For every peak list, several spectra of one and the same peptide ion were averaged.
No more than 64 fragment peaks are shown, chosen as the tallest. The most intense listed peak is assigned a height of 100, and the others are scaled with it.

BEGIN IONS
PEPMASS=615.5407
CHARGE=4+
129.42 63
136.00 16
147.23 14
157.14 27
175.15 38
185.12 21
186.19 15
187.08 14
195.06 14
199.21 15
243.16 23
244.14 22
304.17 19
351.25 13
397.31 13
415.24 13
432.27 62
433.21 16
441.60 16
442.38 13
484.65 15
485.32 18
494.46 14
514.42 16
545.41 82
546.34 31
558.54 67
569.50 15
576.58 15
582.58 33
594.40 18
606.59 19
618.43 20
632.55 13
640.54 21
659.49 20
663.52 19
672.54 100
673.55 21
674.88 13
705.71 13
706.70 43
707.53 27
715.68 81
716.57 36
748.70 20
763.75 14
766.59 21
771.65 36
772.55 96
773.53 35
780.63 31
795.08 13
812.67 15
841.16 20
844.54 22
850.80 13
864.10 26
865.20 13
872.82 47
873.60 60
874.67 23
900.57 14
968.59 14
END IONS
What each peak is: y1 = 175.15; y2 = 304.17; y3 = 432.27; y4 = 545.41; y7 = 772.55; y8 = 900.57; b2 = 157.14; b4 = 351.25; b6 = 569.50; b9 = 968.59; b10 2+ = 558.54; b12 2+ = 672.54; b14 2+ = 780.63; b15 2+ = 844.54; b16 2+ = 872.82; b16 3+ = 582.58; y3-NH3 = 415.24; b12-H2O 2+ = 663.52; b14-H2O 2+ = 771.65; b16-H2O 2+ = 864.10; y6 or b13 2+ = 715.68; y3 isotope = 433.21; y4 isotope = 546.34; y7 isotope = 773.53
Candidate: GVGHAFHFDM[Oxidation]LDSEQGVALQER
Certainty: 99%
Other contenders: none
Mods: oxidation on M10
Molecular formula: C106H159N31O35S
Explained intensity: 54%
Bonds covered: 13 of 21
Stretches of unproven order: G1-V2, G3-H4, A5-F6, H7-D9, L11-D12, S13-E14, V17-A18

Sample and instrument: Source species: Zea mays. Fragmentation mode: HCD. Fragment masses are of low resolution, good to about 0.5 m/z.